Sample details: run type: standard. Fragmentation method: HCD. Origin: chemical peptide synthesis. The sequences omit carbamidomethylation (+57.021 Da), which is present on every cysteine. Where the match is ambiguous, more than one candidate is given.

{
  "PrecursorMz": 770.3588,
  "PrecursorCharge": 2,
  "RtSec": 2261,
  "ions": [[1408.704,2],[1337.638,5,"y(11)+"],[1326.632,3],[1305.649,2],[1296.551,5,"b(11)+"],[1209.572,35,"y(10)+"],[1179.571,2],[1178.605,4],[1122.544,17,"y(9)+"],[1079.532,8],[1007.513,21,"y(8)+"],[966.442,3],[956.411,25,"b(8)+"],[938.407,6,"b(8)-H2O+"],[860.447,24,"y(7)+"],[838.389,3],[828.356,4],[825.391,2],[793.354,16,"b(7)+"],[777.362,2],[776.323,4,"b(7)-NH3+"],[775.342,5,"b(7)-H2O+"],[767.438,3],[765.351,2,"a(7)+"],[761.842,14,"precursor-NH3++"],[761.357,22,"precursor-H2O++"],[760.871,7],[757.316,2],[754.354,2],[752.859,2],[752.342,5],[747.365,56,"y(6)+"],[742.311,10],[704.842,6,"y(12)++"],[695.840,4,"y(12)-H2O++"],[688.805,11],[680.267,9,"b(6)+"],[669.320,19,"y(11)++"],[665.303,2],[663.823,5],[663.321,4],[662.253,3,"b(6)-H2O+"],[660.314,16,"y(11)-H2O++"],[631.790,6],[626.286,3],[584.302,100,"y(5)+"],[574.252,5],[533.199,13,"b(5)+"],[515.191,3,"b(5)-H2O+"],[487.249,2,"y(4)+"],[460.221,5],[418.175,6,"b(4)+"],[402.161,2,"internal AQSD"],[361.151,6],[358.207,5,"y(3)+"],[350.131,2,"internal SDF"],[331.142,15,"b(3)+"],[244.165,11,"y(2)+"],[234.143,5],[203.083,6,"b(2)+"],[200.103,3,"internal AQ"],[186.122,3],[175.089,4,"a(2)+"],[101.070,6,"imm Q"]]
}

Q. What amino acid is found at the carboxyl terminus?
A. Lysine (K).

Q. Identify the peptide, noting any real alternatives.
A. MAQSDFLYPENPK (confident, 99%)